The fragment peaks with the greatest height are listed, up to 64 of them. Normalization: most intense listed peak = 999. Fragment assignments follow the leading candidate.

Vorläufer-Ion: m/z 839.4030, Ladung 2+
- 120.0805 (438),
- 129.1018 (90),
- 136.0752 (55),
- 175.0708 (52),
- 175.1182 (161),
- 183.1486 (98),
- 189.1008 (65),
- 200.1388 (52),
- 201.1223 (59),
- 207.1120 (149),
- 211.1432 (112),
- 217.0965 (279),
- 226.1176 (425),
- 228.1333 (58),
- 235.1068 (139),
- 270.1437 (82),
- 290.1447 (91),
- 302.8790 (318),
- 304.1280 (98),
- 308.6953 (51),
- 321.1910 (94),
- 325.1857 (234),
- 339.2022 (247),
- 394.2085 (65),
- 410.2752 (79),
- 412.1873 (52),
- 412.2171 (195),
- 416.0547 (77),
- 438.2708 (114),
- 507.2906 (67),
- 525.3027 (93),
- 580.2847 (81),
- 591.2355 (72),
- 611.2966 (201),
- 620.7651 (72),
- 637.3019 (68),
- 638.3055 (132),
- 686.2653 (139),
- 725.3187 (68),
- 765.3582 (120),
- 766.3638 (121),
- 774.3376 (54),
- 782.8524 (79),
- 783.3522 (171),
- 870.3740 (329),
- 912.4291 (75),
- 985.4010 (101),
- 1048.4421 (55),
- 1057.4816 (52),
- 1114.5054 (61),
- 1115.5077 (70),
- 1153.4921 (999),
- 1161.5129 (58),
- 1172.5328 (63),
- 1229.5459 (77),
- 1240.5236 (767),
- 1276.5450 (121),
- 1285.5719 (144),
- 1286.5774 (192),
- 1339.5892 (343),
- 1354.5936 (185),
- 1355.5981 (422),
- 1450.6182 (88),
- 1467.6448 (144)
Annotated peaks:
y1 +R	175.1182
y4 +YVC[Propionamide]	611.2966
y7 +SGD	870.3740
y8 +D	985.4010
y10 +PA	1153.4921
y11 +S	1240.5236
y11 2+	620.7651
y12 +V	1339.5892
y13 +Q	1467.6448
y14 2+ +P	782.8524
b2 +LP	211.1432
b3 +Q	339.2022
b4 +V	438.2708
b5 +S	525.3027
y13-NH3	1450.6182
y13-H2O 2+	725.3187
y14-NH3 2+	774.3376
b3-H2O	321.1910
b5-H2O	507.2906
a2	183.1486
a4	410.2752
internal QV-CO	200.1388
internal PQ	226.1176
internal QV	228.1333
internal PQV	325.1857
internal PQVS	412.2171
immonium Y	136.0752
Possible identities: {"LPQVSPADSGDYVC[Propionamide]R": "tentative"}
Observed mass: 1676.791 Da

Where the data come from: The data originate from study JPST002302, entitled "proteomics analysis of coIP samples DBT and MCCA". The sample is from Mus musculus. Recorded for this sample: genotype: wild type; treatment: anti-MCCA antibody pull-down. The protein sample was treated with trypsin for digestion. Instrument = Q Exactive; fragmentation = HCD.